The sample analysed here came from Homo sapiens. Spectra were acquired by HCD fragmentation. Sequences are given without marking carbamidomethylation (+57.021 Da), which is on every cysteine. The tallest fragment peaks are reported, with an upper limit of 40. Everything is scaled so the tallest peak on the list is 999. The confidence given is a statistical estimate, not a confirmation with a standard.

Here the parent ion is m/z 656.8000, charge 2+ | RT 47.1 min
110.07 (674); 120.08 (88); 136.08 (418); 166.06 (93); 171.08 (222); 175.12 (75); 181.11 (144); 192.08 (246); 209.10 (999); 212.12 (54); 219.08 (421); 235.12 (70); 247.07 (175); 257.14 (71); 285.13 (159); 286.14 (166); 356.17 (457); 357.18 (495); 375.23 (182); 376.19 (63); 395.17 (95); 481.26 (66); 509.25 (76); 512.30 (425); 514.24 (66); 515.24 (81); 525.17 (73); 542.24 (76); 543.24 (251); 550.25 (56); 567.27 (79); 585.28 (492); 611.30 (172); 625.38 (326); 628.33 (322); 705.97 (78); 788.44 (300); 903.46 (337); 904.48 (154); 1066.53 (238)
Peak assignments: 175.12 [y1], 375.23 [y3], 512.30 [y4], 625.38 [y5], 788.44 [y6], 903.46 [y7], 1066.53 [y8], 247.07 [b2], 525.17 [b4], 219.08 [a2], 110.07 [imm(H)], 136.08 [imm(Y)]
Top hit: DMYDYLHLSR (confidence 90%)
Chemical formula: C58H85N15O18S
Error: -4.8 ppm
Explained intensity: 40%
Bonds covered: 7 of 9
Source protein: Platelet-activating factor acetylhydrolase IB subunit alpha1 (PAFAH1B3, Q15102)
Location: 189-198
Taxon: Homo sapiens